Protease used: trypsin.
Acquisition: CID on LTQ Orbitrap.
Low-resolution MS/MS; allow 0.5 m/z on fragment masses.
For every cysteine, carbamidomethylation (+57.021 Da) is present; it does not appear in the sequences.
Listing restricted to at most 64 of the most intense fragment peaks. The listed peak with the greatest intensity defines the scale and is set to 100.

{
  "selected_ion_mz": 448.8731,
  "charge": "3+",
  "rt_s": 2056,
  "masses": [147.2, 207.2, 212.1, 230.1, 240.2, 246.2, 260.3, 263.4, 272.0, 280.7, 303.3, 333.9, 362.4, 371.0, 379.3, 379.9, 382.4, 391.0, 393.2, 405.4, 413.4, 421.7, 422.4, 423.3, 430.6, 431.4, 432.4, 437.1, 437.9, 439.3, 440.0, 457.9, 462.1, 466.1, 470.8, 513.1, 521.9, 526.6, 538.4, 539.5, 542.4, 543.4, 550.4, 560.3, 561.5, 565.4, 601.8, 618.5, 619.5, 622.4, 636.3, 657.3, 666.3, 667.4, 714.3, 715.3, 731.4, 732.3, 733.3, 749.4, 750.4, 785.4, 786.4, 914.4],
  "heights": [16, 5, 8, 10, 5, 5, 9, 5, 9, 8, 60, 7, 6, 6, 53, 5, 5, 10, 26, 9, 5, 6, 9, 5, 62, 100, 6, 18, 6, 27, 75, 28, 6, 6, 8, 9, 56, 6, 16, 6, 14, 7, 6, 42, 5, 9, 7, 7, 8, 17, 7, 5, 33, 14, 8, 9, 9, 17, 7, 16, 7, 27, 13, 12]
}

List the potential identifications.
KFECGYEQGAR 0.99

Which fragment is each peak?
246.2 y2, 280.7 y5^2+, 303.3 y3, 362.4 y6^2+, 391.0 y7^2+, 393.2 b6^2+, 405.4 b3, 431.4 y4, 432.4 y4 iso1, 457.9 b7^2+, 470.8 y8^2+, 521.9 b8^2+, 550.4 b9^2+, 560.3 y5, 561.5 y5 iso1, 565.4 b4, 622.4 b5, 785.4 b6, 786.4 b6 iso1, 914.4 b7